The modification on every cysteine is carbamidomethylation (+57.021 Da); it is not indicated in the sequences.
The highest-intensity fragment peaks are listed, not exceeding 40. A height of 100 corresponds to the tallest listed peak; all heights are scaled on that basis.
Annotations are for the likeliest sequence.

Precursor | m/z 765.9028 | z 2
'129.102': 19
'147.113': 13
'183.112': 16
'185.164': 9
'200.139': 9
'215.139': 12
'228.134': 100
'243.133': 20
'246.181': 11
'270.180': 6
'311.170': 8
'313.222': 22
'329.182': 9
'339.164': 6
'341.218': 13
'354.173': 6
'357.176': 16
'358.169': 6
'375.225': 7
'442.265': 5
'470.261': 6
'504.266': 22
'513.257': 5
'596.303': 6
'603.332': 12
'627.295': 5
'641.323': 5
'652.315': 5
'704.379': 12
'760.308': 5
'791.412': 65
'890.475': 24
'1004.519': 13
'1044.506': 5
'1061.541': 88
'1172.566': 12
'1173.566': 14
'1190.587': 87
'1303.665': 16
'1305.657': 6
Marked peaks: y(1)+ at 147.113; y(2)+ at 246.181; y(3)+ at 375.225; y(4)+ at 504.266; y(5)+ at 603.332; y(6)+ at 704.379; y(7)+ at 791.412; y(8)+ at 890.475; y(9)+ at 1004.519; y(10)+ at 1061.541; y(11)+ at 1190.587; y(12)+ at 1303.665; b(3)+ at 228.134; b(4)+ at 341.218; b(5)+ at 470.261; b(7)+ at 641.323; y(1)-H2O+ at 129.102; y(10)-NH3+ at 1044.506; y(11)-H2O+ at 1172.566; y(11)-NH3+ at 1173.566; a(3)+ at 200.139; a(4)+ at 313.222; a(5)+ at 442.265; internal-IE-CO at 215.139; internal-IE at 243.133; internal-GVI at 270.180; internal-GNVS at 358.169
Putative peptide: AGVIEGNVSTVEEVK (secure)
Modified residues: none | Formula: C65H111N17O25 | Calculated mass: 1529.7937 Da | Backbone bonds with an ion: 12 of 14 | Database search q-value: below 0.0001 | Source protein: Large ribosomal subunit protein uL10 (rplJ, A0ABM5M3K1) | Position in protein: 110-124 | Protein's organism: Bacillus atrophaeus | Observed mass: 1529.791 Da

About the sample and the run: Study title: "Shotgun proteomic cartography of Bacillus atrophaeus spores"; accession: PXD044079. Sampled organism(s): Bacillus atrophaeus ATCC 9372. Experimental condition: strain: ATCC 9372; material: spores; extract: SDS-PAGE single band, trypsin digest. Protease: trypsin. The peptides were measured on Q Exactive HF.